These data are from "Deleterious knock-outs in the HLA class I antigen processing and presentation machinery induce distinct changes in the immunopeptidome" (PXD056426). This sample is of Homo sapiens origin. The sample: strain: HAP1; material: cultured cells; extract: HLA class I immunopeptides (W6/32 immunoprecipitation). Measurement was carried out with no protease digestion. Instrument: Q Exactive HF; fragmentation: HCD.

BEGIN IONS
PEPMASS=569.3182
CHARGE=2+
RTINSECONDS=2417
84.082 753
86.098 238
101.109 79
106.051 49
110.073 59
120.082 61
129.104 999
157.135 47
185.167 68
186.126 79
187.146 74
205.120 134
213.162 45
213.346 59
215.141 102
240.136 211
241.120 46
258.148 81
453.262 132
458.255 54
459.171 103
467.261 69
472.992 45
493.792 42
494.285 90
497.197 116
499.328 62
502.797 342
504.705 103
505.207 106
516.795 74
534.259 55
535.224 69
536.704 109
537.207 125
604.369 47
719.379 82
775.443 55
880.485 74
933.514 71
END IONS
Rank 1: KEFEGKTLVS
Est. probability: 0.99
Close rivals: -
Monoisotopic mass: 1136.6077 Da | Intensity explained: 42% | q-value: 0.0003 | Observed mass: 1136.622 Da
Peak assignments: 84.082 -> K-NH3 immonium; 86.098 -> L/I immonium; 101.109 -> a1; 106.051 -> y1; 120.082 -> F immonium; 205.120 -> y2; 240.136 -> b2-H2O; 241.120 -> b2-NH3; 258.148 -> b2; 458.255 -> b8-H2O++; 467.261 -> b8++; 516.795 -> b9++; 534.259 -> b4; 604.369 -> y6; 719.379 -> b6; 880.485 -> y8; 933.514 -> b8